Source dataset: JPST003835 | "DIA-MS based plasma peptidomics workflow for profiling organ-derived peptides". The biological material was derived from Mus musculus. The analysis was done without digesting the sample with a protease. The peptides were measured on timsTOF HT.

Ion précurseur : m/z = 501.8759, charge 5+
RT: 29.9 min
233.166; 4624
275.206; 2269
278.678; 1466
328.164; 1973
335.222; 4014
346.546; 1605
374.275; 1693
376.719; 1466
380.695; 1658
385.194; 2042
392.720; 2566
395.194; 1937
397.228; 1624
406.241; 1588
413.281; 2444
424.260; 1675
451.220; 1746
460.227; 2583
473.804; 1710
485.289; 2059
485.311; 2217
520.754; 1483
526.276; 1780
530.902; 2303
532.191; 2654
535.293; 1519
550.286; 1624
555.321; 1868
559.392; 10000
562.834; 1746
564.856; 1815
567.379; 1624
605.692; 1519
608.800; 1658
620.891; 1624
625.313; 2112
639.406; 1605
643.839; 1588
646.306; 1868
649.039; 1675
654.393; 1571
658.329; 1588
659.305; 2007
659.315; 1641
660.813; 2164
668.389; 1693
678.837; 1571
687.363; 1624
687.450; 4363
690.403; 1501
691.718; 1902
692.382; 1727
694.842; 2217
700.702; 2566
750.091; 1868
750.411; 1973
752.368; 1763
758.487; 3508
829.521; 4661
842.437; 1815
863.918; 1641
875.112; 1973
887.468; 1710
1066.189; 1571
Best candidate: FLGDEETVRKAMEAVAAQGKVKK (confidence 0.90)
Modifications: none; Formula: C109H185N31O34S; Calculated monoisotopic mass: 2504.3421 Da; Intensity explained: 25%; Backbone bonds with an ion: 8 of 22; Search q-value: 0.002; Protein match: Phosphoglycerate mutase 1 (Pgam1, Q9DBJ1); Order not fixed by the main ion series: F1-D4, T7-V15, G19-K20
Peaks accounted for: 275.206 y2 +KK, 374.275 y3 +V, 559.392 y5 +GK, 687.450 y6 +Q, 758.487 y7 +A, 829.521 y8 +A, 605.692 y17^3, 691.718 y19^3 +EE, 233.166 a2